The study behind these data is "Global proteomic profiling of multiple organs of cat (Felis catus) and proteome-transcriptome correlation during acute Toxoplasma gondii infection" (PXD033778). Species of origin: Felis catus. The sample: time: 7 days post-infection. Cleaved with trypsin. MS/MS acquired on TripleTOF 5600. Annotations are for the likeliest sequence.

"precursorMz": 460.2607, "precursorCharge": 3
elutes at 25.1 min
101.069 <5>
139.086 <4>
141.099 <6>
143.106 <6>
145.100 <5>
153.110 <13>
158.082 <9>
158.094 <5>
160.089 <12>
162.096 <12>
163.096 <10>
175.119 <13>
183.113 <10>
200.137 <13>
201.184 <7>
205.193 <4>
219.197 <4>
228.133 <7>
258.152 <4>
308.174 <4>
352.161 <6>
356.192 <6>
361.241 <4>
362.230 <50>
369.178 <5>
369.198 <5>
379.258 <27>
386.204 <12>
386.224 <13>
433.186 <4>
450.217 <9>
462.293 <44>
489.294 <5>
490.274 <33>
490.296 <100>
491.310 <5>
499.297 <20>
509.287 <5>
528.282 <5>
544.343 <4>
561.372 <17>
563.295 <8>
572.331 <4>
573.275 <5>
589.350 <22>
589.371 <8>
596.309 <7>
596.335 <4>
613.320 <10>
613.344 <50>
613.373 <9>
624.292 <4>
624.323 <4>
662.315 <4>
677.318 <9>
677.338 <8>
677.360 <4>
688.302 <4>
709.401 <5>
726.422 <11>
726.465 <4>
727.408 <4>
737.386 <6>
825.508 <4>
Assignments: 175.119 = y(1) +R | 450.217 = y(3) +QM(ox) | 563.295 = y(4) +I | 677.338 = y(5) +N | 509.287 = y(8)++ +QVL | 362.230 = b(1) +(itraq8)-G | 490.296 = b(2) +Q | 589.371 = b(3) +V | 158.094 = y(1)-NH3 | 433.186 = y(3)-NH3 | 499.297 = y(4)-CH4SO | 613.344 = y(5)-CH4SO | 572.331 = b(3)-NH3 | 462.293 = a(2) | 561.372 = a(3) | 356.192 = NIQ internal
Peptide: (itraq8)-GQVLNIQM(ox)R (99%)
Modifications: an iTRAQ 8-plex tag on the N-terminus and oxidation on M8; Elemental formula: C51[13C]7H103N18[15N]O17S; Mass error: -7.4 ppm; Bond coverage: 7 of 8; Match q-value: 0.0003; Protein match: Small RNA binding exonuclease protection factor La (SSB, A0ABI7ZJN1); Taxon: Felis catus; Neutral mass: 1377.760 Da; Residues the ladder does not order: Q7-M8